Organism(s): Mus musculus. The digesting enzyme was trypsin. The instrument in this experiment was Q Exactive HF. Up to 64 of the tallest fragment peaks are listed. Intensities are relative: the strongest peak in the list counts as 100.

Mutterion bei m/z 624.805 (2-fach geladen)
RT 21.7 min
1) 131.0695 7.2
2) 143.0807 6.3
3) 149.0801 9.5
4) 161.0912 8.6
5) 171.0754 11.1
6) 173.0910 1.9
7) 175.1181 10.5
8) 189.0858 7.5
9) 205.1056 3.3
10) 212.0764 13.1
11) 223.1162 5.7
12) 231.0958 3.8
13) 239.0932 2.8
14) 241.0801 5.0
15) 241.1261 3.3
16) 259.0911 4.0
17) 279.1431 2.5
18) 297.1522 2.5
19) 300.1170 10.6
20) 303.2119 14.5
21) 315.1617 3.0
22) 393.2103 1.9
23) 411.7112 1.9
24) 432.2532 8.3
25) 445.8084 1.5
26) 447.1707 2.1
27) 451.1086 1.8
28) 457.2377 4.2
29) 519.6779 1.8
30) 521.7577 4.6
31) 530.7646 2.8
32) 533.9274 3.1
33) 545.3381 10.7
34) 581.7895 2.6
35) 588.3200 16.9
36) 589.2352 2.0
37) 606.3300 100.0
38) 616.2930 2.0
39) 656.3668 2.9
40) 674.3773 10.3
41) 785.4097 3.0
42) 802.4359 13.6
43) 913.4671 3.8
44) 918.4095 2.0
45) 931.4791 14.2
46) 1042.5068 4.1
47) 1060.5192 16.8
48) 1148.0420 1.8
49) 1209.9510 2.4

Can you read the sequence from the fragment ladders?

A neutral mass of 1247.595 Da follows from the precursor at m/z 624.805 with charge 2+.

y ladder, starting at 19.018 for water plus a proton, read from the C-terminus:
y1 175.1181: +156.1003 = R
y2 303.2119: +128.0938 = K
y3 432.2532: +129.0413 = E
y4 545.3381: +113.0849 = L/I
y5 674.3773: +129.0392 = E
y6 802.4359: +128.0586 = Q
y7 931.4791: +129.0432 = E
y8 1060.5192: +129.0401 = E
Remaining mass between the last y ion and MH+: 188.08 = possibly S + T

b ions in order from the N-terminus, measured from a proton (1.007):
b2 189.0858: +188.0785 = possibly G + M, or S + T
b4 447.1707: +258.0849 = maybe E + E

Combined: {188.0785}EEQELEKR. These steps give only the mass of each gap. L is written for L/I.

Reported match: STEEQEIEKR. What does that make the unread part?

- ST: calculated 188.080, observed 188.0785
Its calculated mass is 1247.599 Da, and the precursor gives 1247.595.

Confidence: 99%
Identified fragments:
y1 +R 175.1181
y2 +K 303.2119
y3 +E 432.2532
y4 +I 545.3381
y5 +E 674.3773
y6 +Q 802.4359
y7 +E 931.4791
y8 +E 1060.5192
y8++ 530.7646
b2 +ST 189.0858
b4 +EE 447.1707
y5-H2O 656.3668
y6-NH3 785.4097
y6-NH3++ 393.2103
y7-H2O 913.4671
y7-H2O++ 457.2377
y8-H2O 1042.5068
y8-H2O++ 521.7577
b2-H2O 171.0754
b3-H2O 300.1170
a2 161.0912
prec-NH3++ 616.2930
TE internal 231.0958
EE-H2O internal 241.0801
EE internal 259.0911